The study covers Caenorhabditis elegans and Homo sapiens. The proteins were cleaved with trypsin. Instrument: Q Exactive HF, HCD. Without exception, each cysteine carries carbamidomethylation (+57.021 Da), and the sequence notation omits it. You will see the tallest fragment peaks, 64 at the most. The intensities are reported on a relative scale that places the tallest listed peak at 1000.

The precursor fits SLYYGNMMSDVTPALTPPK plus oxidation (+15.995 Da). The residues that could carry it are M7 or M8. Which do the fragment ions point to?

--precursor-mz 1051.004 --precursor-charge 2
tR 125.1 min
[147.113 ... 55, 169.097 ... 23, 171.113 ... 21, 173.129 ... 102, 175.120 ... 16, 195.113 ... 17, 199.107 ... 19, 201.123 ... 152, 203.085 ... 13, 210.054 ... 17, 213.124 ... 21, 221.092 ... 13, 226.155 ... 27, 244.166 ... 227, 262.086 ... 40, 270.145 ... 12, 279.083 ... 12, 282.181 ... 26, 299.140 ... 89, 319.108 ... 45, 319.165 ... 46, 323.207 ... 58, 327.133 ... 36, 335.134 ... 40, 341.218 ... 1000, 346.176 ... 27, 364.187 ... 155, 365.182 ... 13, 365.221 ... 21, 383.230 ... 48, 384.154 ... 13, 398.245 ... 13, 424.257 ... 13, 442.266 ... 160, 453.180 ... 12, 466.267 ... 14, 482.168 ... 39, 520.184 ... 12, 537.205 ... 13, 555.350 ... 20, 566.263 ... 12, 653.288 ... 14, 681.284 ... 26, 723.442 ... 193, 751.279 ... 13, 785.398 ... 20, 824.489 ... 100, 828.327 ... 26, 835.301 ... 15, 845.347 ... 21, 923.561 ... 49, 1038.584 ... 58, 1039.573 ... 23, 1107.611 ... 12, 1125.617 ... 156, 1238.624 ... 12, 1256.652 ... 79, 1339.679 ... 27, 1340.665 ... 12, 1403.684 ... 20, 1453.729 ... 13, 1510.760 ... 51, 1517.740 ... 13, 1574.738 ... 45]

Compatible with b7 at 845.347 and y12 at 1256.652: M7. Not compatible: M8. The site turns out to be M7: SLYYGNM[Oxidation]MSDVTPALTPPK.

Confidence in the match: 99%
Fragment annotation:
* 341.218 = y3
* 244.166 = y2
* 723.442 = y7
* 442.266 = y4
* 1125.617 = y11
* 364.187 = b3
* 201.123 = b2
* 173.129 = a2
* 824.489 = y8
* 299.140 = int. YY-CO
* 1256.652 = y12
* 1038.584 = y10
* 323.207 = y3-H2O
* 147.113 = y1
* 1510.760 = y15-CH4SO
* 923.561 = y9
* 383.230 = int. TPAL
* 319.108 = int. GNM[Oxidation]
* 262.086 = int. NM[Oxidation]
* 335.134 = int. YGN
* 482.168 = int. YGNM[Oxidation]
* 327.133 = int. YY
* 346.176 = b3-H2O
* 226.155 = y2-H2O
* 681.284 = b6-NH3
* 282.181 = int. PAL
* 828.327 = b7-NH3
* 169.097 = int. PA
* 171.113 = int. TP-CO
* 845.347 = b7
* 555.350 = y5
* 1403.684 = y13
* 199.107 = int. TP
* 195.113 = int. PP
* 384.154 = int. YYG
* 1453.729 = y14-CH4SO
* 1517.740 = y14
* 221.092 = int. YG
* 424.257 = y4-H2O
* 279.083 = int. M[Oxidation]M
* 566.263 = b5-H2O
* 1107.611 = y11-H2O
* 270.145 = int. TPA